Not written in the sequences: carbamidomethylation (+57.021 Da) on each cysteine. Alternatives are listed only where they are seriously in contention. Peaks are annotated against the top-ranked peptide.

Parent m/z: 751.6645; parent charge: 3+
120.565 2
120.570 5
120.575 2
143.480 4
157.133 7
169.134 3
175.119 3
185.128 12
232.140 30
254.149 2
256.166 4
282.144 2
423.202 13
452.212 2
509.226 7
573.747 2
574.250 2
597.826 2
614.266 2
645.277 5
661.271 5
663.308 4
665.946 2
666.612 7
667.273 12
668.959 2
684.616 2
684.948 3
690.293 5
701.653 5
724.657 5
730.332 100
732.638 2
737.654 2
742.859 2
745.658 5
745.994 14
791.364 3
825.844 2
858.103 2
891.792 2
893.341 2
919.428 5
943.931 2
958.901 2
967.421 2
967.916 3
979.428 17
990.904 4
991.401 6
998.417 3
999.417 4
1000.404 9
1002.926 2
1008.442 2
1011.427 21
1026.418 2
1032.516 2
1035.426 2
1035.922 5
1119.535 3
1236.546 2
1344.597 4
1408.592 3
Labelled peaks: 157.133 a2, 175.119 y1, 185.128 b2, 232.140 y2, 256.166 b3, 423.202 y7++, 509.226 y9++, 573.747 y10++, 574.250 y10++ M+1, 666.612 y17+++, 690.293 y18+++, 730.332 parent-CH4SO+++, 745.658 parent-H2O+++, 745.994 parent-NH3+++, 825.844 y14++, 967.421 y17-CH4SO++, 967.916 y17-CH4SO++ M+1, 990.904 y17-NH3++, 991.401 y17-NH3++ M+1, 999.417 y17++, 1011.427 b18++, 1026.418 y18-NH3++, 1236.546 b11, 1344.597 b13-CH4SO, 1408.592 b13
Leading candidate: LAAPVEVEEM(ox)EGDNNRNDGR, carrying a sodium ion in place of a proton (+21.982 Da) at an undetermined site
Probability: 40%
Observed mass: 2251.972 Da

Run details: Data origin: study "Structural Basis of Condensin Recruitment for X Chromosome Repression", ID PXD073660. Material from Caenorhabditis elegans was analysed. Digestion protease: trypsin. Instrument = Orbitrap Ascend.